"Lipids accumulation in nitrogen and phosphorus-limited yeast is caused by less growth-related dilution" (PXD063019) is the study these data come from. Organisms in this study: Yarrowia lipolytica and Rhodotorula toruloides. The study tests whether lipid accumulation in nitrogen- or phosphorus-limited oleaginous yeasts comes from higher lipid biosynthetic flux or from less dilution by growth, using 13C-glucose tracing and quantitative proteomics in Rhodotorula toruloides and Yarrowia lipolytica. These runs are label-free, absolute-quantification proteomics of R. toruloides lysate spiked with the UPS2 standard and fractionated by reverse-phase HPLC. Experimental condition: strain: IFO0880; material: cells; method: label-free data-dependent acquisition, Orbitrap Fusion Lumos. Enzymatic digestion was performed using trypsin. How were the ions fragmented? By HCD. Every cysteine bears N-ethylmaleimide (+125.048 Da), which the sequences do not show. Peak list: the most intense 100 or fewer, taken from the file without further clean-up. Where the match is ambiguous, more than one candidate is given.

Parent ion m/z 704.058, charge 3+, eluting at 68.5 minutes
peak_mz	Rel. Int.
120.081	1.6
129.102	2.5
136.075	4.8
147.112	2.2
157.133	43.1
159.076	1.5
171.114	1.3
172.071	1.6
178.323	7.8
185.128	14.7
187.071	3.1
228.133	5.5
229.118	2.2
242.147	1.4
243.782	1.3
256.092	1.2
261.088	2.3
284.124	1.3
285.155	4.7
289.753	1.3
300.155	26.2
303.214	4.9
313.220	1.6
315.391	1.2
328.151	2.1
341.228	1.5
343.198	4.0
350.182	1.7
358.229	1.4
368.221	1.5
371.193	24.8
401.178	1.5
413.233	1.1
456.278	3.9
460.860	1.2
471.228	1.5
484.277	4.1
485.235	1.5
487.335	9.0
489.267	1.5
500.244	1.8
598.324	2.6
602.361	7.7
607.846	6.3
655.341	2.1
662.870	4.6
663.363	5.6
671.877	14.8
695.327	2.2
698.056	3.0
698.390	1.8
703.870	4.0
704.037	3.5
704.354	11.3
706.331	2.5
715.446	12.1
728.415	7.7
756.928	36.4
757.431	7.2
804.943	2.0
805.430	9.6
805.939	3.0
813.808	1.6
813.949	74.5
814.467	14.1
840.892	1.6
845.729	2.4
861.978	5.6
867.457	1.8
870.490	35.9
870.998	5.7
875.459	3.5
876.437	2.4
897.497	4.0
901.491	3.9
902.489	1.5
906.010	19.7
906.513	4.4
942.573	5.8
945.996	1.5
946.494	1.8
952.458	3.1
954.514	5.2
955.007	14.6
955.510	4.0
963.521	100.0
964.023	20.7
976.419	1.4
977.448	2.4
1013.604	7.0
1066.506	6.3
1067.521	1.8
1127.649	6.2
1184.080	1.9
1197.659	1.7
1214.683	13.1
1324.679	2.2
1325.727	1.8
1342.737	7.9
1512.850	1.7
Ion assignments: {"147.112": "y(1)", "303.214": "y(2)", "487.335": "y(4)", "602.361": "y(5)", "715.446": "y(6)", "358.229": "y(6)^2", "942.573": "y(8)", "1013.604": "y(9)", "1127.649": "y(10)", "1214.683": "y(11)", "607.846": "y(11)^2", "1342.737": "y(12)", "671.877": "y(12)^2", "728.415": "y(13)^2", "1512.850": "y(14)", "756.928": "y(14)^2", "813.949": "y(15)^2", "870.490": "y(16)^2", "906.010": "y(17)^2", "963.521": "y(18)^2", "185.128": "b(2)", "300.155": "b(3)", "371.193": "b(4)", "484.277": "b(5)", "598.324": "b(6)", "655.341": "b(7)", "129.102": "y(1)-18", "1197.659": "y(11)-17", "1325.727": "y(12)-17", "662.870": "y(12)-18^2", "663.363": "y(12)-17^2", "804.943": "y(15)-18^2", "805.430": "y(15)-17^2", "861.978": "y(16)-17^2", "897.497": "y(17)-17^2", "954.514": "y(18)-18^2", "955.007": "y(18)-17^2", "157.133": "a(2)", "343.198": "a(4)", "698.056": "prec-18^3", "159.076": "int DA-28", "171.114": "int GL", "172.071": "int NG", "187.071": "int DA", "228.133": "int LN", "229.118": "int ID", "285.155": "int LNG", "341.228": "int AIR", "401.178": "int QSNA", "698.390": "prec-18^3 isotope", "757.431": "y(14)^2 isotope", "805.939": "y(15)-17^2 isotope", "870.998": "y(16)^2 isotope", "906.513": "y(17)^2 isotope", "955.510": "y(18)-17^2 isotope", "964.023": "y(18)^2 isotope"}
First choice: AIDALNGLQSNAQVIDAIRK
Reliability: 0.99
Runners-up: -
PTMs: none | Formula: C90H156N28O30 | Calculated monoisotopic mass: 2109.1542 Da | Matched intensity: 84% | Bonds covered: 16 of 19 | Precursor neutral mass: 2109.152 Da | Peptide ends: one end was not made by the enzyme | Order not fixed by the main ion series: A1-I2, Q13-V14, A17-I18